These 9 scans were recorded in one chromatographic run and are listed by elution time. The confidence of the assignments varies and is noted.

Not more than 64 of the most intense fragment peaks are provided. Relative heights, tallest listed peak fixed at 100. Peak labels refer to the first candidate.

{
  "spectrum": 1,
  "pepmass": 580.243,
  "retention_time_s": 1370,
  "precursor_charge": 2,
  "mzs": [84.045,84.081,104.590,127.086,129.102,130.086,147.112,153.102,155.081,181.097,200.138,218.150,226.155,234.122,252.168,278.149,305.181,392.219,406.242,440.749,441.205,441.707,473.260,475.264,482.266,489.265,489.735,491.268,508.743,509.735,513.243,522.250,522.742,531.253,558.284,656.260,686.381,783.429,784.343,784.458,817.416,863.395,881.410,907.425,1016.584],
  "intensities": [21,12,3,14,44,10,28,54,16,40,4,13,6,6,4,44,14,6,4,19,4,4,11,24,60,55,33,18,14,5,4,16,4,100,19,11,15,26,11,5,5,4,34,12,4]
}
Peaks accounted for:
* 147.11 = y1+
* 218.15 = y2+
* 305.18 = y3+
* 489.27 = y5+
* 656.26 = y6+
* 881.41 = y8+
* 441.21 = y8++
* 489.74 = y9++
* 129.10 = y1-H2O+
* 130.09 = y1-NH3+
* 200.14 = y2-H2O+
* 558.28 = y6-H3PO4+
* 686.38 = y7-H3PO4+
* 783.43 = y8-H3PO4+
* 863.40 = y8-H2O+
* 440.75 = y9-H3PO4++
* 181.10 = b2-H3PO4+
* 278.15 = b3-H3PO4+
* 406.24 = b4-H3PO4+
* 531.25 = precursor-H3PO4++
* 226.16 = internal-PK
* 84.08 = immonium K-NH3
* 441.71 = y8++ 13C
Candidate: T(ph)PPKS(ph)PSSAK
Estimated probability: 98%
Chemical formula: C43H76N12O21P2; Residues whose order the peaks leave open: P3-K4, P6-S7

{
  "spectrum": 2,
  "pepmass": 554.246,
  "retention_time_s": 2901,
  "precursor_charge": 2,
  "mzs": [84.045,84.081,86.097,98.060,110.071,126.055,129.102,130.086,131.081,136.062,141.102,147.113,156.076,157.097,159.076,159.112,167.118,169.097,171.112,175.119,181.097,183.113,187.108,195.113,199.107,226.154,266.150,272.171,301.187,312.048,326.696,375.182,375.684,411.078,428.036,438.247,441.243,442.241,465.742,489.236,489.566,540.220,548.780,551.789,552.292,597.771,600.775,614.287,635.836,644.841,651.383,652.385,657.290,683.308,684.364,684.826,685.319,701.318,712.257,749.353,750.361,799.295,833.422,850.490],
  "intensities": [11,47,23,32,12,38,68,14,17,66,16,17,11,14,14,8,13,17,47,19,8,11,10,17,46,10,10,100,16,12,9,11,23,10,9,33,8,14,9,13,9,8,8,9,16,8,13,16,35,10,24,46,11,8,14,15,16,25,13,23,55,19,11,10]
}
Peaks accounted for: no ion series assigned
Candidate: no peptide assigned

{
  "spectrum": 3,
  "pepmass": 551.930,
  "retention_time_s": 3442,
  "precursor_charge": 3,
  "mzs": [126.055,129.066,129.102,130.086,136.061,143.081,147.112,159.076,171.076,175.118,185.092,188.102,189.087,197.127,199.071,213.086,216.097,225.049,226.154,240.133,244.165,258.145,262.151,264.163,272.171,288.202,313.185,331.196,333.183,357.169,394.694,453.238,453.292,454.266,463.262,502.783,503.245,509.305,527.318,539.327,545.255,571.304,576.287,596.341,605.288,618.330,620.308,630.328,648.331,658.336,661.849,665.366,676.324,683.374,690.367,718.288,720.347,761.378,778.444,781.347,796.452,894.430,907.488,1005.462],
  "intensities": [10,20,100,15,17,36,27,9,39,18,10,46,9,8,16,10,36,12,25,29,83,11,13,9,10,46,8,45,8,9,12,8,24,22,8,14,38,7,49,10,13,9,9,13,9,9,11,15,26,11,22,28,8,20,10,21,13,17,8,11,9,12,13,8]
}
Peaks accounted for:
* 147.11 = y1+
* 244.17 = y2+
* 331.20 = y3+
* 527.32 = y5+
* 264.16 = y5++
* 781.35 = y7+
* 894.43 = y8+
* 576.29 = y10++
* 676.32 = y12++
* 216.10 = b2+
* 129.10 = y1-H2O+
* 130.09 = y1-NH3+
* 226.15 = y2-H2O+
* 313.19 = y3-H2O+
* 509.31 = y5-H2O+
* 596.34 = y6-H3PO4+
* 683.37 = y7-H3PO4+
* 796.45 = y8-H3PO4+
* 1005.46 = y9-H2O+
* 199.07 = b2-NH3+
* 188.10 = a2+
Candidate: NTSAEKELSS(ph)PVSPK
Estimated probability: 90%
Alternative assignments: NTSAEKELS(ph)SPVSPK (10%)
The site of the modification is ambiguous.
Chemical formula: C66H113N18O29P; Residues whose order the peaks leave open: N1-T2, A4-E5, K6-E7, S9-S10, P11-V12

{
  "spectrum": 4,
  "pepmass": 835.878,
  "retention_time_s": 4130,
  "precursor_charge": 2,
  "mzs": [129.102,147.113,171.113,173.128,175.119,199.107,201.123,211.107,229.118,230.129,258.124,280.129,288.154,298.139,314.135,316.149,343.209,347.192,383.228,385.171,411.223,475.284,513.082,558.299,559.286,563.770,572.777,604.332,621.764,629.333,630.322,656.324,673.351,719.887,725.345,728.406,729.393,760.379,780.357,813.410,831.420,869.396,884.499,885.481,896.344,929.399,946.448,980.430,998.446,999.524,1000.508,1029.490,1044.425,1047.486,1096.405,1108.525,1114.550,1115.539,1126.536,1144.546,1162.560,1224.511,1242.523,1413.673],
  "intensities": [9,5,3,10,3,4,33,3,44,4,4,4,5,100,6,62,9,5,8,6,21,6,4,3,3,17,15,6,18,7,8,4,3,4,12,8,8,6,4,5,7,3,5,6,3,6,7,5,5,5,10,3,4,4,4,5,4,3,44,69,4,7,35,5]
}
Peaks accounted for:
* 147.11 = y1+
* 347.19 = y3+
* 475.28 = y4+
* 604.33 = y5+
* 929.40 = y8+
* 1044.43 = y9+
* 1242.52 = y11+
* 621.76 = y11++
* 229.12 = b2+
* 316.15 = b3+
* 129.10 = y1-H2O+
* 673.35 = y6-H3PO4+
* 760.38 = y7-H3PO4+
* 831.42 = y8-H3PO4+
* 946.45 = y9-H3PO4+
* 1047.49 = y10-H3PO4+
* 1144.55 = y11-H3PO4+
* 1224.51 = y11-H2O+
* 572.78 = y11-H3PO4++
* 211.11 = b2-H2O+
* 298.14 = b3-H2O+
* 411.22 = b4-H2O+
* 201.12 = a2+
* 288.15 = a3+
* 171.11 = internal-PT-CO
* 199.11 = internal-PT
* 314.14 = internal-PTD
* 385.17 = internal-PTDA
Candidate: DLSIPTDASS(ph)EKAEK
Estimated probability: 80%
Alternative assignments: DLSIPTDAS(ph)SEKAEK (15%)
The site of the modification is ambiguous.

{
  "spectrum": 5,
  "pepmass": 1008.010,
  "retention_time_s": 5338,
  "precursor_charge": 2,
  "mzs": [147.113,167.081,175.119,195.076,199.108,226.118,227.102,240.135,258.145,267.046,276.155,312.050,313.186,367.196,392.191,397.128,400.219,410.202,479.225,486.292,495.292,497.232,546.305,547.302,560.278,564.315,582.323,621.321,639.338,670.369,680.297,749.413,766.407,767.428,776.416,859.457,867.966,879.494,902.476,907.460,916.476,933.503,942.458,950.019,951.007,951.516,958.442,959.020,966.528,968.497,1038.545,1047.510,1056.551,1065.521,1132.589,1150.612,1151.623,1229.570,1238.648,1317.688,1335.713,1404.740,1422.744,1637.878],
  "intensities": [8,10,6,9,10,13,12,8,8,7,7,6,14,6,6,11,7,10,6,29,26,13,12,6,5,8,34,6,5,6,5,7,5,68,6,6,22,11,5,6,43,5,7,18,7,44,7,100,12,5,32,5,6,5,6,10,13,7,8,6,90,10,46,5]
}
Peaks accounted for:
* 147.11 = y1+
* 276.16 = y2+
* 486.29 = y4+
* 670.37 = y6+
* 767.43 = y7+
* 951.52 = y9+
* 1038.55 = y10+
* 1151.62 = y11+
* 1335.71 = y13+
* 1422.74 = y14+
* 1637.88 = y16+
* 867.97 = y17++
* 680.30 = b6+
* 258.15 = y2-H2O+
* 749.41 = y7-H2O+
* 933.50 = y9-H2O+
* 1404.74 = y14-H2O+
* 859.46 = y17-NH3++
* 902.48 = y18-H3PO4++
* 942.46 = y18-H2O++
* 367.20 = b4-H3PO4+
* 495.29 = b5-H3PO4+
* 582.32 = b6-H3PO4+
* 766.41 = b8-H3PO4+
* 879.49 = b9-H3PO4+
* 966.53 = b10-H3PO4+
* 1150.61 = b12-H3PO4+
* 959.02 = precursor-H3PO4++
* 313.19 = internal-PSK
* 400.22 = internal-PSKS
* 621.32 = internal-PPSPLE
Candidate: LS(ph)PSKSPSLSPSPPSPLEK
Estimated probability: 99%
Chemical formula: C86H144N21O32P; Residues whose order the peaks leave open: L1-S2, S4-K5, P7-S8, P11-S12, P14-S15, P16-L17

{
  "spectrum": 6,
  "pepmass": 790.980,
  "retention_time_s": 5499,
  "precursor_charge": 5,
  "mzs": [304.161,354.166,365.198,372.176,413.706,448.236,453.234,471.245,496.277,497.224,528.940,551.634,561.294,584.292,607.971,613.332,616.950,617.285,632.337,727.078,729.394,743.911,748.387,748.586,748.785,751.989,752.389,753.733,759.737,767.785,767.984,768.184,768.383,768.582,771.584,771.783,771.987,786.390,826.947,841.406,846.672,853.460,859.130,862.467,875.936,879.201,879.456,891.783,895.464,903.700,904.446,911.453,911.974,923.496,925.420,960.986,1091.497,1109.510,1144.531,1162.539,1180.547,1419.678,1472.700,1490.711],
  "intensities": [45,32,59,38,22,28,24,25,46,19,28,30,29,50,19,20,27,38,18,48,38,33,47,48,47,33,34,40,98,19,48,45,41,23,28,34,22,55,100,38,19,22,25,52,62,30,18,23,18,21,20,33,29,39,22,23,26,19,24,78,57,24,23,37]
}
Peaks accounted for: no ion series assigned
Candidate: unassigned

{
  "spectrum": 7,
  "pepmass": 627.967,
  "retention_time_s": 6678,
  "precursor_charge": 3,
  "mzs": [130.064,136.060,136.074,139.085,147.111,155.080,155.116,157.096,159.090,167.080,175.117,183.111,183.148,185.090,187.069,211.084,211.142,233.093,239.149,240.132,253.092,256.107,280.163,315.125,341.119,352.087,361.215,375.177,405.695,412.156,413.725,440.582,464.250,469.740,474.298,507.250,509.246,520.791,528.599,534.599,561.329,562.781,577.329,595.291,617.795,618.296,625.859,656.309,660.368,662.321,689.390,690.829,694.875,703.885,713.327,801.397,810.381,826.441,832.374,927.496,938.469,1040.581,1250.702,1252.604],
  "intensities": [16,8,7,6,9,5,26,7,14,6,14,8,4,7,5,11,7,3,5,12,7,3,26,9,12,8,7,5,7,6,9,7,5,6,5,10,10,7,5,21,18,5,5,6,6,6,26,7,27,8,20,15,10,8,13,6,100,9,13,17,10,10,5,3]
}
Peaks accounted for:
* 175.12 = y1+
* 361.22 = y3+
* 474.30 = y4+
* 561.33 = y5+
* 689.39 = y6+
* 826.44 = y7+
* 413.73 = y7++
* 927.50 = y8+
* 464.25 = y8++
* 1040.58 = y9+
* 520.79 = y9++
* 577.33 = y10++
* 1250.70 = y11+
* 625.86 = y11++
* 801.40 = y14++
* 534.60 = y14+++
* 660.37 = y12-H3PO4++
* 703.89 = y13-H3PO4++
* 183.11 = b2-H3PO4+
* 280.16 = b3-H3PO4+
* 253.09 = a2+
* 352.09 = internal-PSS(ph)
Candidate: S(ph)LPSS(ph)PLLTHQSISVR
Estimated probability: 95%
Chemical formula: C75H130N22O30P2; Residues whose order the peaks leave open: S1-L2, P3-S5, S14-V15

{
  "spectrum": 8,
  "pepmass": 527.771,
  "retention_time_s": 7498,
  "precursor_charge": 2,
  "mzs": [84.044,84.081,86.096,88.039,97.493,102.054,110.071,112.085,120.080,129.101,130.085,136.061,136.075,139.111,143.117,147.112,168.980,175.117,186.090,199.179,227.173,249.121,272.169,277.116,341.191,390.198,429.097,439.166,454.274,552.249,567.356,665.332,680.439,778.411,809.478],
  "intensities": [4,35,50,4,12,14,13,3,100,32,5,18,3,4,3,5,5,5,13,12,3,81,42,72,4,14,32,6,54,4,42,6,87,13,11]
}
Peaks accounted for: no ion series assigned
Candidate: no confident match

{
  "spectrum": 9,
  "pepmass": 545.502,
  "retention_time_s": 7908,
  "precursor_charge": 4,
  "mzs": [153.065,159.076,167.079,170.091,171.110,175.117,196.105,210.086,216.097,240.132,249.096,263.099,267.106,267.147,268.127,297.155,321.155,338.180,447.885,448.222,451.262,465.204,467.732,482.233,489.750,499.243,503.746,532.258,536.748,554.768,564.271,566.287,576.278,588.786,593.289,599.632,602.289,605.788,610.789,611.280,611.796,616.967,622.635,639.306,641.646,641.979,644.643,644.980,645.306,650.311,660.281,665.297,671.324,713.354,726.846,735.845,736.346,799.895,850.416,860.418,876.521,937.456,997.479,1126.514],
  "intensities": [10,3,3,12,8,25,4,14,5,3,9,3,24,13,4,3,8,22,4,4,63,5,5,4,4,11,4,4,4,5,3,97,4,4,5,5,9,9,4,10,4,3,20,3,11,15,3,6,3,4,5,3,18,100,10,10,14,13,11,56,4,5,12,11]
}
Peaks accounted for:
* 175.12 = y1+
* 338.18 = y2+
* 451.26 = y3+
* 566.29 = y4+
* 713.35 = y5+
* 860.42 = y6+
* 997.48 = y7+
* 499.24 = y7++
* 1126.51 = y8+
* 671.32 = y10++
* 447.89 = y10+++
* 735.85 = y11++
* 799.90 = y12++
* 850.42 = y13++
* 599.63 = y14+++
* 216.10 = b3+
* 660.28 = b12++
* 321.16 = y2-NH3+
* 726.85 = y11-H2O++
* 159.08 = internal-GT
* 249.10 = internal-EH-H2O
* 263.10 = internal-FD
* 267.11 = internal-EH
* 482.23 = internal-SKEH
* 448.22 = y10+++ 13C
* 736.35 = y11++ 13C
Candidate: GGTS(ph)PTKESKEHFFDLYR
Estimated probability: 95%
Chemical formula: C94H140N25O33P; Residues whose order the peaks leave open: G1-T3, S9-K10

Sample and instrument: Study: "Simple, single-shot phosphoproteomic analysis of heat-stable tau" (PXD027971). Organisms in this study: Macaca mulatta and Rattus norvegicus. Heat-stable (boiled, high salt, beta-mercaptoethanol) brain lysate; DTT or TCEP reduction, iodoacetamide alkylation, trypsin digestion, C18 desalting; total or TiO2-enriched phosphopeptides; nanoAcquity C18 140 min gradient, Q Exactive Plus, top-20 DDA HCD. Experimental condition: material: dorsolateral prefrontal cortex; time: 25.3 years of age; age group: aged; extract: heat-stable fraction, TiO2 phosphopeptide enrichment. The proteins had been digested by trypsin.